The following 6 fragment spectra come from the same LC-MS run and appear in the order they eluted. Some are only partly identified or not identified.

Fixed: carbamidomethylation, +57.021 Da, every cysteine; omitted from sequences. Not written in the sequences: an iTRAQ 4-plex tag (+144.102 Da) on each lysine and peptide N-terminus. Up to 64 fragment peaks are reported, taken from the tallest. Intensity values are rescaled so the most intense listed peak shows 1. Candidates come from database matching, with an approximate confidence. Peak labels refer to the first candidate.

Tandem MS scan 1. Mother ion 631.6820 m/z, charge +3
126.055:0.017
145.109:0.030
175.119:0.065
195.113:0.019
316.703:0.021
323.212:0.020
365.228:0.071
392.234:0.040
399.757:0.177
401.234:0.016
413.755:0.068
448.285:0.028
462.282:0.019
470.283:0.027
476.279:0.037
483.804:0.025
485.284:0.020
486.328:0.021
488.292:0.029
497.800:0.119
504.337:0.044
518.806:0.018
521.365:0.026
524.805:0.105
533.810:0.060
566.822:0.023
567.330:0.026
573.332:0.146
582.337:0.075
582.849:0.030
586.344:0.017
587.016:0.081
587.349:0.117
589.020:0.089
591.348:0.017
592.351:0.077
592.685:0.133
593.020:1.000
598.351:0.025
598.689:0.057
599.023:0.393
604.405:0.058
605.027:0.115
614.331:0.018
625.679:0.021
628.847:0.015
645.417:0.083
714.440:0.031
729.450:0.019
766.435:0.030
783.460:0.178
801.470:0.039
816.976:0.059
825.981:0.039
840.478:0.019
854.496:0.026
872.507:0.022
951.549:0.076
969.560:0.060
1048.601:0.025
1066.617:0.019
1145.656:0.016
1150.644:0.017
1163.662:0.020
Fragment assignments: 145.109 is intact tag; 175.119 is y1; 316.703 is b3^2; 323.212 is y4^2; 365.228 is b4^2; 413.755 is b5^2; 462.282 is b6^2; 485.284 is y8-98^2; 486.328 is b2-18; 497.800 is b7^2; 504.337 is b2; 533.810 is y9-98^2; 582.337 is y10-98^2; 582.849 is y10-98^2 isotope; 599.023 is precursor-98^3; 604.405 is a3; 625.679 is precursor-18^3; 645.417 is y4; 714.440 is y5-98; 729.450 is b4; 801.470 is y6-98; 872.507 is y7-98; 969.560 is y8-98; 1066.617 is y9-98; 1150.644 is b9-98; 1163.662 is y10-98
Proposed peptide: SKQPPPASS[Phospho]PTKR (highly likely); else SKQPPPAS[Phospho]SPTKR (less likely)
Localization is not certain.
Bond coverage: 8 of 12
Neutral mass: 1892.024 Da

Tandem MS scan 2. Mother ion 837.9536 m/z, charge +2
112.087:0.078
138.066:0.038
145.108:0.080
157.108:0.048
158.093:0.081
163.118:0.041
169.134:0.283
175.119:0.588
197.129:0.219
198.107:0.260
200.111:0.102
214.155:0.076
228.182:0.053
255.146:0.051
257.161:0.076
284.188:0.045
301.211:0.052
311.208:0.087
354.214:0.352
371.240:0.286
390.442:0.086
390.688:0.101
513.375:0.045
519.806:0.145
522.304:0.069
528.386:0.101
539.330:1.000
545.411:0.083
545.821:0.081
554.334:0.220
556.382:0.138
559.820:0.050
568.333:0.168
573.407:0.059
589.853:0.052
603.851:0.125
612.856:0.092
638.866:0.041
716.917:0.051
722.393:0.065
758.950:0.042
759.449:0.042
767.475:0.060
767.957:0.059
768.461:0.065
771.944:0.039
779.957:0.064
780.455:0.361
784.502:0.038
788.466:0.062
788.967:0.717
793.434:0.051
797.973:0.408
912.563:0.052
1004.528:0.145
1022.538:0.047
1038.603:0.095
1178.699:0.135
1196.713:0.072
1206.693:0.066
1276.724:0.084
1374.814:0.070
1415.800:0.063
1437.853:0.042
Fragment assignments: 112.087 is imm(R-17); 145.108 is intact tag; 157.108 is y1-18; 158.093 is y1-17; 169.134 is int PV-28; 175.119 is y1; 197.129 is int PV; 257.161 is y2-17; 301.211 is b1; 354.214 is y3-17; 371.240 is y3; 519.806 is b8-98^2; 522.304 is y5-17; 539.330 is y5; 545.411 is a2; 556.382 is b2-17; 568.333 is b9-98^2; 573.407 is b2; 603.851 is b10-98^2; 638.866 is y12-98^2; 722.393 is y8-98; 767.475 is b4-17; 784.502 is b4; 788.967 is precursor-98^2; 793.434 is y9-98; 912.563 is b6; 1004.528 is y11-98; 1038.603 is b8-98; 1206.693 is b10-98; 1276.724 is y12-98
Proposed peptide: RKPNAGGS[Phospho]PAPVR (almost certain)
Bond coverage: 7 of 12
Neutral mass: 1673.893 Da

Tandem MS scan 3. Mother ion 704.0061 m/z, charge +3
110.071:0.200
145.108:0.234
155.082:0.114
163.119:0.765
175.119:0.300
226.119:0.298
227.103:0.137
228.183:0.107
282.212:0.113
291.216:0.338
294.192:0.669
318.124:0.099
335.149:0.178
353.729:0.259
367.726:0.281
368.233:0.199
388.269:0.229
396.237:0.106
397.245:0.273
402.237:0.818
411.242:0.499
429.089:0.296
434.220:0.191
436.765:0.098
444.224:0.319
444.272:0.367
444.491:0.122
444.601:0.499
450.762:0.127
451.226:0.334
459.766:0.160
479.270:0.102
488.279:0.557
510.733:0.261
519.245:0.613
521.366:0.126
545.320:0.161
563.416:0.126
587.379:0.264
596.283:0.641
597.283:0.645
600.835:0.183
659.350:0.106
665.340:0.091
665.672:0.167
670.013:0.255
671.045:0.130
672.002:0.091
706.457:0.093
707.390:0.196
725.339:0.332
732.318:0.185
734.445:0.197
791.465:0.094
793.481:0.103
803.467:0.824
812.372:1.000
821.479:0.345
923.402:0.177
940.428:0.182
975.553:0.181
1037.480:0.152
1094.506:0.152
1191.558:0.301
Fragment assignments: 145.108 is intact tag; 155.082 is int PG; 175.119 is y1; 226.119 is int PQ; 294.192 is b3-98^2; 318.124 is y2-17; 335.149 is y2; 367.726 is b4-98^2; 368.233 is b4-98^2 isotope; 411.242 is b5-98^2; 434.220 is y3; 451.226 is b5-18^2; 459.766 is b6-98^2; 488.279 is b7-98^2; 510.733 is y8-17^2; 519.245 is y8^2; 587.379 is b3-98; 596.283 is y10^2; 597.283 is y4; 600.835 is b9-98^2; 725.339 is y5; 734.445 is b4-98; 812.372 is y6; 821.479 is b5-98; 923.402 is y7-17; 940.428 is y7; 975.553 is b7-98; 1037.480 is y8; 1094.506 is y9; 1191.558 is y10
Proposed peptide: SKT[Phospho]FSPGPQSQYVCR (about even); else S[Phospho]KTFSPGPQSQYVCR (less likely)
Localization is not certain.
Neutral mass: 2108.996 Da

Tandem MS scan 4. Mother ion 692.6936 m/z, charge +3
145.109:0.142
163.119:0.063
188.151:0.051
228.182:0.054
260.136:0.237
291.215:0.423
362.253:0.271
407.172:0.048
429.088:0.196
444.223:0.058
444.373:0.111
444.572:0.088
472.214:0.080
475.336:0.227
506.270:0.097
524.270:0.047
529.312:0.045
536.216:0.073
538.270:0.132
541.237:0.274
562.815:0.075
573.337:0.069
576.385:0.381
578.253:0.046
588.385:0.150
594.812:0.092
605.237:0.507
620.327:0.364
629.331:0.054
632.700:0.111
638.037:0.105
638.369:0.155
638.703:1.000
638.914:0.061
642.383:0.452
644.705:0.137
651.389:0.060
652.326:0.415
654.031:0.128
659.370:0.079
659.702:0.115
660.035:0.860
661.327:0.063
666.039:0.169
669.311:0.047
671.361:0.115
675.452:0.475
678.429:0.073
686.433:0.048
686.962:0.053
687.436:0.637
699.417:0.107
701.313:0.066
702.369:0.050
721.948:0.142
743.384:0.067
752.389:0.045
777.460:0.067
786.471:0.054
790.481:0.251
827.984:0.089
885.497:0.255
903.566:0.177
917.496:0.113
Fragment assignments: 145.109 is intact tag; 260.136 is b1; 291.215 is y1; 362.253 is y2; 407.172 is b2; 472.214 is b3-64; 475.336 is y3; 536.216 is b3; 538.270 is b7-98^2; 576.385 is y4; 578.253 is b7-18^2; 588.385 is y8^2; 594.812 is b8-98^2; 605.237 is b4-98; 638.914 is y9^2; 652.326 is b9-98^2; 660.035 is precursor-98^3; 671.361 is precursor-64^3; 675.452 is y5; 678.429 is y10-18^2; 687.436 is y10^2; 699.417 is int PTKLD; 701.313 is b9^2; 721.948 is y11-98^2; 752.389 is b11-98^2; 786.471 is y12-98^2; 790.481 is y6; 903.566 is y7
Proposed peptide: DM[Oxidation]ES[Phospho]PTKLDVTLAK (almost certain)
Bond coverage: 13 of 13
Neutral mass: 2075.059 Da

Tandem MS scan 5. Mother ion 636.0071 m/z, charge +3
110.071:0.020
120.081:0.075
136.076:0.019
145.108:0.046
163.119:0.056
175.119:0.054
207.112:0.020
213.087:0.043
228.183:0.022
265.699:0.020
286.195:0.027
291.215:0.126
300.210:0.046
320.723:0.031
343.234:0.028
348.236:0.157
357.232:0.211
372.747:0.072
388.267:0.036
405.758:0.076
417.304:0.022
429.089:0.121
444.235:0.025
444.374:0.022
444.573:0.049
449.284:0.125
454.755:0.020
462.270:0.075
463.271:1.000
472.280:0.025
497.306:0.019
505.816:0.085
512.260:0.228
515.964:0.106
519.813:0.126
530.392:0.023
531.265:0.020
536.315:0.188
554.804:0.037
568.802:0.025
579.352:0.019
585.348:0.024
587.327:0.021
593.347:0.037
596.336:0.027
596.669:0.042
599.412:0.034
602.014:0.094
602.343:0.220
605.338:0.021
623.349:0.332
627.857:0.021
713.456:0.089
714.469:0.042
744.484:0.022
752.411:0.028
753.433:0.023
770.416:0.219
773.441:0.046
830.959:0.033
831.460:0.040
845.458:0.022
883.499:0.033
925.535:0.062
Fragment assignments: 120.081 is imm(F); 145.108 is intact tag; 213.087 is int PD; 265.699 is b2^2; 291.215 is y1; 300.210 is b3-98^2; 348.236 is y2; 357.232 is b4-98^2; 405.758 is b5-98^2; 417.304 is b1; 449.284 is y3; 463.271 is b6-98^2; 512.260 is b6^2; 519.813 is b7-98^2; 530.392 is b2; 536.315 is y4; 568.802 is b7^2; 593.347 is b8-98^2; 599.412 is b3-98; 623.349 is y5; 713.456 is b4-98; 714.469 is b4-98 isotope; 752.411 is y6-18; 770.416 is y6; 883.499 is y7; 925.535 is b6-98
Proposed peptide: KLS[Phospho]NPDIFSSTGK (almost certain)
Bond coverage: 9 of 12
Neutral mass: 1904.999 Da

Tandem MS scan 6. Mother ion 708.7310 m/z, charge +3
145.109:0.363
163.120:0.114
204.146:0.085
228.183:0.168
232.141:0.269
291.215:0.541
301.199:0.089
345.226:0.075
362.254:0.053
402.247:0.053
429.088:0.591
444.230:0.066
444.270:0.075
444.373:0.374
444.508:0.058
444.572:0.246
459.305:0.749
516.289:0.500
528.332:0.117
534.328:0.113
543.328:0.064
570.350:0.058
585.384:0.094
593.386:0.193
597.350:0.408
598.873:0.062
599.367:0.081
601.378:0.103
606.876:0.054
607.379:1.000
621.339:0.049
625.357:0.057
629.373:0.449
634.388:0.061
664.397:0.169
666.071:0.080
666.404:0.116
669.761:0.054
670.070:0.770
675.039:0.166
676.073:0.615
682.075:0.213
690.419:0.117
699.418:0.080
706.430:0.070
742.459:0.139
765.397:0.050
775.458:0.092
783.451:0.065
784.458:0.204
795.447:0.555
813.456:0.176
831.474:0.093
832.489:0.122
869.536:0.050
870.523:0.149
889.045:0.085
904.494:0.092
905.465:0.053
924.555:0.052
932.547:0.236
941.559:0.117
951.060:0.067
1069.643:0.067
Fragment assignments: 145.109 is intact tag; 204.146 is a1; 232.141 is b1; 291.215 is y1; 345.226 is b2; 362.254 is y2; 402.247 is b3; 459.305 is y3; 516.289 is b4; 528.332 is y4-98; 543.328 is y8-98^2; 585.384 is int LQAK; 601.378 is a5; 607.379 is b9^2; 629.373 is b5; 676.073 is precursor-98^3; 699.418 is y11-98^2; 706.430 is b11^2; 742.459 is b6; 784.458 is b13-98^2; 813.456 is y7-98; 870.523 is b7; 941.559 is b8
Proposed peptide: SLGNILQAKPTSS[Phospho]PAK (highly likely); else SLGNILQAKPTS[Phospho]SPAK (less likely)
Localization is not certain.
Bond coverage: 13 of 15
Neutral mass: 2123.171 Da

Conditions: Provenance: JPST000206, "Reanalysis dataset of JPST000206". Derived from Homo sapiens. Quantitative phosphoproteomics comparing a metastatic clone of the colorectal cancer cell line HCT116 with its non-metastatic parent clone. Sample details: strain: HCT116; material: cells; extract: IMAC phosphopeptide enrichment; itraq mix: metastatic clone (116, 117) and non-metastatic parent clone (114, 115). The proteins underwent trypsin digestion. These spectra were measured on LTQ Orbitrap Velos.